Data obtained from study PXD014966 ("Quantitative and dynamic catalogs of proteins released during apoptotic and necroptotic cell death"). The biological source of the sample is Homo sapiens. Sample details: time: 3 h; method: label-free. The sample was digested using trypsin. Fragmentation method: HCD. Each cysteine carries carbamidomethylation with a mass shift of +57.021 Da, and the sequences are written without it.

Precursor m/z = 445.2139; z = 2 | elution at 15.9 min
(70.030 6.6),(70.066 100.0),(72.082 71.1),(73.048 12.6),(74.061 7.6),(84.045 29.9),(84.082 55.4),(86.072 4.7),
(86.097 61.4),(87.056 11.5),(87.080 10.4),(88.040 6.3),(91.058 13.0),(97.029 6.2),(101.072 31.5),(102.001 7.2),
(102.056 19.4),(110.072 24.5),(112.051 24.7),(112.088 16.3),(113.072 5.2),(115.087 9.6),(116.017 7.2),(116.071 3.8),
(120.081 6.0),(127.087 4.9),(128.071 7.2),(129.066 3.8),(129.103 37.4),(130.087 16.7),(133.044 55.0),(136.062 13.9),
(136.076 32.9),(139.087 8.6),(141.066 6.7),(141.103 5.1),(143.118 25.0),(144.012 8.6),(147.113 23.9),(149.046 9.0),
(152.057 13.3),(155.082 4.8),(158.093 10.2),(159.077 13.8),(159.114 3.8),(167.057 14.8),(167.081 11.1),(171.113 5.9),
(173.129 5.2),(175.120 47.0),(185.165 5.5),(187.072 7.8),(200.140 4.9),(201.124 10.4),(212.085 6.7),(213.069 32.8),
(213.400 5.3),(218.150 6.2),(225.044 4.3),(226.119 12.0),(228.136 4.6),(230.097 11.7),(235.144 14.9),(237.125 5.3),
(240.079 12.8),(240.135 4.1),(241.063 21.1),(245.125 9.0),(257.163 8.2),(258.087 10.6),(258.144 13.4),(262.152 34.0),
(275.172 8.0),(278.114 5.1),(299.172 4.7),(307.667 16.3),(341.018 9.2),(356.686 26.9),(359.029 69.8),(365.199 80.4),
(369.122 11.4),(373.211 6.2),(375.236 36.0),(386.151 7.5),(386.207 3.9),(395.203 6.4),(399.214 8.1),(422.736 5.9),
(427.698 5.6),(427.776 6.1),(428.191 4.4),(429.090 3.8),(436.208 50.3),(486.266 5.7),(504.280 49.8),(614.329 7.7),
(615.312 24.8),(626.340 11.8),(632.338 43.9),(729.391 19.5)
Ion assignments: y1 +R (175.120) | y2 +S (262.152) | y3 +L (375.236) | y4 +E (504.280) | y5 +Q (632.338) | y6 +P (729.391) | y6^2+ (365.199) | b3 +CPQ (386.151) | y1-NH3 (158.093) | y2-NH3 (245.125) | y4-H2O (486.266) | y5-H2O (614.329) | y5-NH3 (615.312) | y5-H2O^2+ (307.667) | y6-NH3^2+ (356.686) | b2-H2O (240.079) | b3-NH3 (369.122) | a1 (133.044) | a2 (230.097) | parent-H2O^2+ (436.208) | int(LS-CO) (173.129) | int(LS) (201.124) | int(PQ) (226.119) | P immonium (70.066) | E-H2O immonium (84.045) | L/I immonium (86.097) | Q immonium (101.072) | E immonium (102.056) | R-NH3 immonium (112.088)
Rank 1: CPQELSR (99%)
Mods: only the fixed ones; Theoretical neutral mass: 888.4124 Da; Bond coverage: 6 of 6; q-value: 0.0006; Protein match: Condensin complex subunit 1 (NCAPD2, Q15021); Residues: 286-292; Precursor neutral mass: 888.413 Da; Order not fixed by the main ion series: none